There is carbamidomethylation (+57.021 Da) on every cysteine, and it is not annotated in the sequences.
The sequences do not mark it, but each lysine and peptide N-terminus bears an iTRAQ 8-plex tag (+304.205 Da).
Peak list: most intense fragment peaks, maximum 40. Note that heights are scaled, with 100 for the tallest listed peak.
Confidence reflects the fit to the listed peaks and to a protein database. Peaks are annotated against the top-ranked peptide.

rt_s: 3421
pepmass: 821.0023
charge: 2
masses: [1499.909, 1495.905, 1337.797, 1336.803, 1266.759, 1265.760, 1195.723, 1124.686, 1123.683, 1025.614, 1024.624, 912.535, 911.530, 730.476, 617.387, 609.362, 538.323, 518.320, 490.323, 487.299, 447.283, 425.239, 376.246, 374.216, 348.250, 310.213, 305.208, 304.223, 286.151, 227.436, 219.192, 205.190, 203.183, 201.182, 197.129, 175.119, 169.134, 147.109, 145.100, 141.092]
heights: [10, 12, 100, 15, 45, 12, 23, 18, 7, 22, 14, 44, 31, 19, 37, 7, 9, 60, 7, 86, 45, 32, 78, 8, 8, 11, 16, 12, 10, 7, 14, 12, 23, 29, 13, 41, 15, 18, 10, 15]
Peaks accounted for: 175.12 (y1 +R) | 374.22 (y3 +AQ) | 487.30 (y4 +L) | 911.53 (y8) | 1024.62 (y9 +L) | 1123.68 (y10 +V) | 1265.76 (y12 +AA) | 376.25 (b1 +A) | 447.28 (b2 +A) | 518.32 (b3 +A) | 617.39 (b4 +V) | 730.48 (b5 +L) | 286.15 (y2-NH3) | 348.25 (a1) | 490.32 (a3) | 169.13 (PV-CO internal) | 197.13 (PV internal) | 310.21 (VLP internal) | 425.24 (PVLD internal) | 538.32 (PVLDL internal) | 609.36 (PVLDLA internal)
First choice: AAAVLPVLDLAQR
Confidence: very high, 99%
Formula: C67[13C]7H129N20[15N]O20
Calculated mass: 1639.9928 Da
Precursor mass error: -1.7 ppm
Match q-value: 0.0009
Source protein: NADH dehydrogenase [ubiquinone] flavoprotein 2, mitochondrial (NDUFV2, A0A452ERM8)
Protein's organism: Capra hircus
Residues whose order the peaks leave open: P6-D9, A11-Q12

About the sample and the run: The sample material stems from Capra hircus. Sample details: strain: Anhui white goat; material: ovary; itraq mix: prepubertal and pubertal ovaries. The proteins had been digested by trypsin. Instrument of acquisition: Q Exactive HF.